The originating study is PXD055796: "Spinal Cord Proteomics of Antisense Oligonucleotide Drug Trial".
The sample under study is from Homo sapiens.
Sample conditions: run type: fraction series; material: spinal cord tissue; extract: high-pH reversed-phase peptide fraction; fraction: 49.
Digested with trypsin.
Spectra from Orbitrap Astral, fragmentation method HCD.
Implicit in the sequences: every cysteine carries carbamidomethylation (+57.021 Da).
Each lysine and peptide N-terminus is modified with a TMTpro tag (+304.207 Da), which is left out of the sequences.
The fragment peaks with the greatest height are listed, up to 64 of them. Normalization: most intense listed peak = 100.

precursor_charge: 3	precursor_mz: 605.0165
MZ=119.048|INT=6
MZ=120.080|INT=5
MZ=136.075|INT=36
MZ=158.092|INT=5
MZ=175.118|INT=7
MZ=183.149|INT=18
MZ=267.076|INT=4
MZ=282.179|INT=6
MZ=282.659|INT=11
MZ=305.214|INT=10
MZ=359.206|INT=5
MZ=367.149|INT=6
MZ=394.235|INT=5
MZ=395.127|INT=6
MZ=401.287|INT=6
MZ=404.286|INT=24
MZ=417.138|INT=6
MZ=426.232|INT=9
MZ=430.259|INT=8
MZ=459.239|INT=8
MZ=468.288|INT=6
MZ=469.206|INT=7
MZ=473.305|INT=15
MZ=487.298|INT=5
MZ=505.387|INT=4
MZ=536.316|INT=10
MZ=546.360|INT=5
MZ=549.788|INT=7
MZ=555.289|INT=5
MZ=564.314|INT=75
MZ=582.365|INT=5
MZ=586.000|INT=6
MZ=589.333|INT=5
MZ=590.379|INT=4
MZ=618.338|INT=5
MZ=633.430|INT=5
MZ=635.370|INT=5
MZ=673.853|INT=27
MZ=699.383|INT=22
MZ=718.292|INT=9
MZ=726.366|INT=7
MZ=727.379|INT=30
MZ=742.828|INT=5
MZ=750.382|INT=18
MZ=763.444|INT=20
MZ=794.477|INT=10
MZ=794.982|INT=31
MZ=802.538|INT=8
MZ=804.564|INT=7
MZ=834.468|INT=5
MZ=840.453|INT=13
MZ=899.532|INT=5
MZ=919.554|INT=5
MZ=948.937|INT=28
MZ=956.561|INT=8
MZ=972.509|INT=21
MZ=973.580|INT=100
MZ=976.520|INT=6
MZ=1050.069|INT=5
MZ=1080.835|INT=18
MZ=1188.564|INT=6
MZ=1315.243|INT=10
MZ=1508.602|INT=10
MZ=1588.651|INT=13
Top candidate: VCYLPLNTFLLR [confident, 99%]
Elemental formula: C79[13C]7H138N18[15N]2O20S
Mass error: -0.9 ppm
Explained intensity: 48%
Bonds covered: 7 of 11
From protein: FERM, ARHGEF and pleckstrin domain-containing protein 1 (FARP1, Q9Y4F1)
Organism: Homo sapiens
Ions assigned:
- y8, 973.580
- b2, 564.314
- imm. Y, 136.075
- b3, 727.379
- b1, 404.286
- a3, 699.383
- y6, 763.444
- b4, 840.453
- intact tag, 305.214
- a2, 536.316
- int(PLNT), 426.232
- y7-NH3++, 430.259
- y8-NH3, 956.561
- y1, 175.118
- y3, 401.287
- y1-NH3, 158.092
- imm. F, 120.080
- y8++, 487.298